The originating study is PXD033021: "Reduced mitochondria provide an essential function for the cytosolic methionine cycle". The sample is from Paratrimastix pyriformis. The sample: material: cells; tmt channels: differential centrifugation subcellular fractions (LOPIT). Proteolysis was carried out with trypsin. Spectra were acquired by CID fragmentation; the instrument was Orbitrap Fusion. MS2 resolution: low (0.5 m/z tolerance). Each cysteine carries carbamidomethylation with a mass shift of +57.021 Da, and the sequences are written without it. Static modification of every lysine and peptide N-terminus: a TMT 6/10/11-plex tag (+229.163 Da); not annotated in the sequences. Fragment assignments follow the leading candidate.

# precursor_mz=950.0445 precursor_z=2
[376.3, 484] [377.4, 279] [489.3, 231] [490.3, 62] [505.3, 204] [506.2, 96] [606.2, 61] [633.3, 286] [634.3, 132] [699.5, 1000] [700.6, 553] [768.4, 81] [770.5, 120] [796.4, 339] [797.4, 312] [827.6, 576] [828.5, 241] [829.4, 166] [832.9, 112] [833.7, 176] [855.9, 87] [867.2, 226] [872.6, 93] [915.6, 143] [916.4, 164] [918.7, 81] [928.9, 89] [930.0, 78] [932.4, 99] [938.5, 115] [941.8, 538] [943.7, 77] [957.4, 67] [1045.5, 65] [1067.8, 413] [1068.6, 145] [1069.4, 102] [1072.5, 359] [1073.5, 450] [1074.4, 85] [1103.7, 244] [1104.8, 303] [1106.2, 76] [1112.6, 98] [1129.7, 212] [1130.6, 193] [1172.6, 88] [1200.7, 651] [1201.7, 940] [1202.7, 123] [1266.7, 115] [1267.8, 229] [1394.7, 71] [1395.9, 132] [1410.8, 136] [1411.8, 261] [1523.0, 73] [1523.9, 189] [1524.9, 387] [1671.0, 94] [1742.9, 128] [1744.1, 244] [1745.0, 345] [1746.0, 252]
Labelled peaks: 376.3 -> y1 | 489.3 -> y2 | 490.3 -> y2 M+1 | 505.3 -> b2 | 633.3 -> b3 | 634.3 -> b3 M+1 | 699.5 -> y4 | 700.6 -> y4 M+1 | 768.4 -> a4 | 770.5 -> y5 | 796.4 -> b4 | 827.6 -> y6 | 828.5 -> y6 M+1 | 915.6 -> a5 | 1072.5 -> b6 | 1103.7 -> y8 | 1112.6 -> b7-NH3 | 1129.7 -> b7 | 1172.6 -> a8 | 1200.7 -> b8 | 1266.7 -> y9 | 1394.7 -> y10 | 1410.8 -> b10 | 1523.0 -> y11 | 1523.9 -> b11
Peptide: FQQYFEGAPLLK
How sure: 99%
Also possible: none
Calculated mass: 1898.0708 Da
Precursor mass error: +1.9 ppm
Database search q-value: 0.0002
Neutral mass: 1898.074 Da
Residues the ladder does not order: F5-E6, P9-L10